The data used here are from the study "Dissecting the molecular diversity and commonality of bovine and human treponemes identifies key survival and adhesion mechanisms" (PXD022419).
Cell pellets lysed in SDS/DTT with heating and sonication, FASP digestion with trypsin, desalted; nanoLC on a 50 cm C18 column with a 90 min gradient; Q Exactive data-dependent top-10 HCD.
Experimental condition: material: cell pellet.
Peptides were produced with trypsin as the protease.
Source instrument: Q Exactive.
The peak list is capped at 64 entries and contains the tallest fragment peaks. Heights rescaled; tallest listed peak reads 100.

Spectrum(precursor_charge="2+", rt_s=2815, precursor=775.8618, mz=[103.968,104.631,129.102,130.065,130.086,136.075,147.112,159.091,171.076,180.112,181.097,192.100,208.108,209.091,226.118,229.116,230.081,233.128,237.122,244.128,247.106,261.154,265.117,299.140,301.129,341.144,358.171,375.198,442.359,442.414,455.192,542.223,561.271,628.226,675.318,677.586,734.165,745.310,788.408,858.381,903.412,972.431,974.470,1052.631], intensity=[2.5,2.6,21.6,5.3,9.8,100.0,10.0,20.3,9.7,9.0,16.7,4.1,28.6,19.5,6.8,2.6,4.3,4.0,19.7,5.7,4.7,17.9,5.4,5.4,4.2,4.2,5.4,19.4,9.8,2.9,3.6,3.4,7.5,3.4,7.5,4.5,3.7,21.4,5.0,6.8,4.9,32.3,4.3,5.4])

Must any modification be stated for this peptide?
The answer is no.

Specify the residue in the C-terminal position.
The residue is lysine (K).

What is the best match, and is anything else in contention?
{"QPYTSADLNWNNK": "confident, 99%"}

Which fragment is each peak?
136.075: Imm-Y, 972.431: b9-H2O+, 208.108: b2-H2O+, 129.102: y1-H2O+, 745.310: b7-H2O+, 159.091: Imm-W, 237.122: internal-YT-CO, 209.091: b2-NH3+, 375.198: y3+, 261.154: y2+, 147.112: y1+, 130.086: y1-NH3+, 561.271: y4+, 675.318: y5+, 226.118: b2+, 244.128: y2-NH3+, 358.171: y3-NH3+, 265.117: internal-YT, 788.408: y6+, 247.106: internal-YT-H2O, 974.470: y8+, 301.129: internal-NW, 229.116: internal-DL

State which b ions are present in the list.
b2.

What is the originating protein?
Flavodoxin-like domain-containing protein (HMPREF9195_00591, A0AA87NNM0, Treponema medium), residues 74 to 86.

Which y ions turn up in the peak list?
y1, y2, y3, y4, y5, y6 and y8.

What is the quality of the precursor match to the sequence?
The calculated m/z comes out at 775.8653, for an error of -4.6 ppm.